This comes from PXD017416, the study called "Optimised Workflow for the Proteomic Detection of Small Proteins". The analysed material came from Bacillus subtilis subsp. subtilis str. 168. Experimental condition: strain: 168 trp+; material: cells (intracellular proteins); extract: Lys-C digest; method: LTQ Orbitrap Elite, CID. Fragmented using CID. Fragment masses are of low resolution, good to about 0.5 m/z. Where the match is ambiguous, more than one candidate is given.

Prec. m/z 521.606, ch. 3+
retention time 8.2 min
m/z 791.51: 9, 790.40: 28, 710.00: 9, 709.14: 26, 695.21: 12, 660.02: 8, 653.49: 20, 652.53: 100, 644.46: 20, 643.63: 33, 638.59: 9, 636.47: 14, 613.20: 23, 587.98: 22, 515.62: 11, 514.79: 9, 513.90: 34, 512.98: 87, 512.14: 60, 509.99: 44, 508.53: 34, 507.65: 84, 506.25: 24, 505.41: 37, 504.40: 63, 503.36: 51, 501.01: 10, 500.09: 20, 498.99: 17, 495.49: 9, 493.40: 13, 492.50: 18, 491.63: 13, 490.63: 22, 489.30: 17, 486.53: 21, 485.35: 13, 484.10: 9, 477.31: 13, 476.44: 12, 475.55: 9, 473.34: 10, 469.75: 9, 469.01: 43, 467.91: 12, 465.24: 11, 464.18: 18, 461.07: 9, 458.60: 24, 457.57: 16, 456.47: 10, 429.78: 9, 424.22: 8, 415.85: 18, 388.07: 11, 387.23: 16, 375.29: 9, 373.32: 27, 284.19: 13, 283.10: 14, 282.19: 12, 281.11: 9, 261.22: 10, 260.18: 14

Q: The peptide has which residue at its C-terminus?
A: K (lysine).

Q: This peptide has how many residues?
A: Length: 14 residues.

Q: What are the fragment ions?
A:
260.18 → y2 +LK
790.40 → y7
636.47 → b6
415.85 → b8(2+) +HG
587.98 → b11(2+) +SQE
652.53 → b12(2+) +E
709.14 → b13(2+) +L
791.51 → y7 M+1

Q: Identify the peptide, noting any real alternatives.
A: RVHVSGHGSQEELK [98%]

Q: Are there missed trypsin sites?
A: Missed cleavage count: 1; located after R1.